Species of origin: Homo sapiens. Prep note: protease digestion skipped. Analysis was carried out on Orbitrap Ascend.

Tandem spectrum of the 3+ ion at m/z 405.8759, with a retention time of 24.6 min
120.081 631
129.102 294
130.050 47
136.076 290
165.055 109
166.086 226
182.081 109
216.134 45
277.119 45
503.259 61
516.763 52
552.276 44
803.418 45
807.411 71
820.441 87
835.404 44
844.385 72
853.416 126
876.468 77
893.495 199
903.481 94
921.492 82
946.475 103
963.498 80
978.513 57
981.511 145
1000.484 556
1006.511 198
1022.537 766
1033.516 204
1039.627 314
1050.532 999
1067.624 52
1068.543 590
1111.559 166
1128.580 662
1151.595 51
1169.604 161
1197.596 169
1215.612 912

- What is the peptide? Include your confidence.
  SKRYERTEF - 99%

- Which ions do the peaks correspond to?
  166.09 -> y_1, 552.28 -> y_4, 844.39 -> y_6, 1000.48 -> y_7, 1128.58 -> y_8, 216.13 -> b_2, 820.44 -> b_6, 921.49 -> b_7, 1050.53 -> b_8, 277.12 -> y_2-H2O, 1111.56 -> y_8-NH3, 803.42 -> b_6-NH3, 903.48 -> b_7-H2O, 516.76 -> b_8-H2O++, 893.50 -> a_7, 1022.54 -> a_8, 1215.61 -> precursor, 120.08 -> imm(F), 136.08 -> imm(Y)

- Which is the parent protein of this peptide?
  Nesprin-2 (SYNE2, Q8WXH0), residues 5132 to 5140.

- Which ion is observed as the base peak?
  At m/z 1050.532 the ion is b_8, which denotes the first 8 residues (SKRYERTE), charge 1+.

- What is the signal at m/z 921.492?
  The m/z 921.492 peak is b_7, meaning the first 7 residues (SKRYERT), charge 1+.

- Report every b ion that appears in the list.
  b2, b6, b7 and b8.